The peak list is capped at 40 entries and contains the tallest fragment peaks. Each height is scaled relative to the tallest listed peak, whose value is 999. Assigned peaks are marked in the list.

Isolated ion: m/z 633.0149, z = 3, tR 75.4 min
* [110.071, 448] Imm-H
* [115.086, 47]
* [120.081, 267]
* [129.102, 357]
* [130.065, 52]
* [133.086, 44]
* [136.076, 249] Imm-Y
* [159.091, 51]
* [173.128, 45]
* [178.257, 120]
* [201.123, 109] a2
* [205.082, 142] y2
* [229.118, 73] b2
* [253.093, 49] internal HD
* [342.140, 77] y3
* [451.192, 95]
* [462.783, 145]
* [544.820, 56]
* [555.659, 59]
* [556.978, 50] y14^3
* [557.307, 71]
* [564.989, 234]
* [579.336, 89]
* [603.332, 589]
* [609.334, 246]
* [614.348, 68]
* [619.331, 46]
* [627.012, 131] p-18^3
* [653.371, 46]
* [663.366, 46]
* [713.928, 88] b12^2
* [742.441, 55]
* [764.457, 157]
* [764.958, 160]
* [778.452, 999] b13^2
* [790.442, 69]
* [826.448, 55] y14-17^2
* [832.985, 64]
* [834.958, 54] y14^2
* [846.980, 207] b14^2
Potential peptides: {"VEYIRALQRLLAEHDA": 0.90}
Mods: none
Intensity explained: 45%
Species: Homo sapiens
Measured neutral mass: 1896.023 Da
Order not shown by the fragments: V1-E2, Y3-A12, D15-A16

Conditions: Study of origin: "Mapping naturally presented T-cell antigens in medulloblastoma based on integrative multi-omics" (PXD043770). Sample from Homo sapiens. Sample conditions: material: brain tumor tissue; clinical group: medulloblastoma; extract: HLA class II immunoprecipitation (Tü39 and L243). The workflow contained no protease digestion step. MS2 spectra: HCD, acquired on Orbitrap Fusion Lumos.